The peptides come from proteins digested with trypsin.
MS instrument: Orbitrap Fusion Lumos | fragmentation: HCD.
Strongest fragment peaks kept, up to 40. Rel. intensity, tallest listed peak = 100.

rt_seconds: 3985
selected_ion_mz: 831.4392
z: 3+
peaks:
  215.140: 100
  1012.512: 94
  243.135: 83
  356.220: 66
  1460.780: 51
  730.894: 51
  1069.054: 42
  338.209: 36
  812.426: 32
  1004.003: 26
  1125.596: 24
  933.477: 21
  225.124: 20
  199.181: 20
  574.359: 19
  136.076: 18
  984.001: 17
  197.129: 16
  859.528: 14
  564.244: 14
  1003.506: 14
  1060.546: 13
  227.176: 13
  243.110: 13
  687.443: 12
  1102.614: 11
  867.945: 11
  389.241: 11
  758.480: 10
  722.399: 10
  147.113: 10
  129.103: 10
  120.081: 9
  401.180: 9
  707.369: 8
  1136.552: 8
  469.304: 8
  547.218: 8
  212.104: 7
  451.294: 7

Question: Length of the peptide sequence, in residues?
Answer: It has 22 residues.

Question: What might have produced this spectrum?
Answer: EILLGTNQYPNFNETALGKLEK (prob. 0.99)

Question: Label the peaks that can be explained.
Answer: imm. F (120.081), y1-H2O (129.103), imm. Y (136.076), y1 (147.113), int. IL-CO (199.181), int. PN (212.104), a2 (215.140), b2-H2O (225.124), int. IL (227.176), int. NQ (243.110), b2 (243.135), b3-H2O (338.209), b3 (356.220), y3 (389.241), int. GTNQ (401.180), b4-H2O (451.294), b4 (469.304), y5 (574.359), y6 (687.443), y13++ (730.894), y7 (758.480), y14++ (812.426), y8 (859.528), y15-NH3++ (867.945), y16++ (933.477), y17++ (984.001), y18-H2O++ (1003.506), y18-NH3++ (1004.003), y18++ (1012.512), y19-NH3++ (1060.546), y19++ (1069.054), y10 (1102.614), y20++ (1125.596), y13 (1460.780)

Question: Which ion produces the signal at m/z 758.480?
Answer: The ion at m/z 758.480 is y7, corresponding to the last 7 residues (ALGKLEK), charge 1+.

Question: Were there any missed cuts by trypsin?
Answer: 1: after K19.